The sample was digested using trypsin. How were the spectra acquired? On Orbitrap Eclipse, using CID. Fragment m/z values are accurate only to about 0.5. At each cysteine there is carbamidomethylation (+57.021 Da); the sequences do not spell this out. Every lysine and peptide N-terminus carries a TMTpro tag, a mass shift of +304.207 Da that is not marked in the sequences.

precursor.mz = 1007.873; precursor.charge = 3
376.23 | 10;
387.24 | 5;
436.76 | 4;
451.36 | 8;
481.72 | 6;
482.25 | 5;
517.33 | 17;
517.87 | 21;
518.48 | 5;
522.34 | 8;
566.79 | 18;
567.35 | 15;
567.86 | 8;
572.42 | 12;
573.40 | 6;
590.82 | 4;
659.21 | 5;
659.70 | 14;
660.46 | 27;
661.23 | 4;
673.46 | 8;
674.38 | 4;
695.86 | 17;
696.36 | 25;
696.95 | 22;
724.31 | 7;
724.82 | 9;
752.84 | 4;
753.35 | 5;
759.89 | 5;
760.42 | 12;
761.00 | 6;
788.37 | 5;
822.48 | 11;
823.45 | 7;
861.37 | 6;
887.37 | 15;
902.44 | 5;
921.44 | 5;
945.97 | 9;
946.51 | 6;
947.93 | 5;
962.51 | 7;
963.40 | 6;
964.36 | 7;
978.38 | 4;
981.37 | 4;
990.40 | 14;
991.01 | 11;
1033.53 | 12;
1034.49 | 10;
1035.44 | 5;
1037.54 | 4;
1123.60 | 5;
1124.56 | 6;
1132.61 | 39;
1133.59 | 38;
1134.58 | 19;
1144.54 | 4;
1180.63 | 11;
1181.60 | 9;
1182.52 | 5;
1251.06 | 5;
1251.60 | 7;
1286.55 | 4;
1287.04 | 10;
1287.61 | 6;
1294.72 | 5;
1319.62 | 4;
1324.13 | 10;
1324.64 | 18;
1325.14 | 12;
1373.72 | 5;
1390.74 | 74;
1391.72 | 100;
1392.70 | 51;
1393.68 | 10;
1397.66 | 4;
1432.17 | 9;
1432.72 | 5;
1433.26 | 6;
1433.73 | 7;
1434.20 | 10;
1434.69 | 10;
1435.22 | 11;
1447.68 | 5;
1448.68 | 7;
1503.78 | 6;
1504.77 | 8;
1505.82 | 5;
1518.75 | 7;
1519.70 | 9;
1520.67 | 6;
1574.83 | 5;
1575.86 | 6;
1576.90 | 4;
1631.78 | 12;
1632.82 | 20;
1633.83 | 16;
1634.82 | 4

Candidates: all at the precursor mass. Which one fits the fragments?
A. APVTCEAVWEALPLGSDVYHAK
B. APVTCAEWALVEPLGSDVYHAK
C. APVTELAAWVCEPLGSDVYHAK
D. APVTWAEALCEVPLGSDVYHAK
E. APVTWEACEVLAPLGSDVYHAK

It's A: APVTCEAVWEALPLGSDVYHAK.

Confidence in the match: 99%
Peaks accounted for: y1 451.36, y2 522.34, y4 822.48, y7 1123.60, y8 1180.63, y8++ 590.82, y10 1390.74, y10++ 696.36, y11 1503.78, y12 1574.83, y14++ 945.97, y21++ 1324.13, b1 376.23, b3 572.42, b4 673.46, b6 962.51, b7 1033.53, b7++ 517.33, b8 1132.61, b8++ 566.79, b10 1447.68, b11 1518.75, b11++ 759.89, b12 1631.78, y10-NH3 1373.72, b3 isotope 573.40, b4 isotope 674.38, y4 isotope 823.45, b7 isotope 1034.49, y8 isotope 1181.60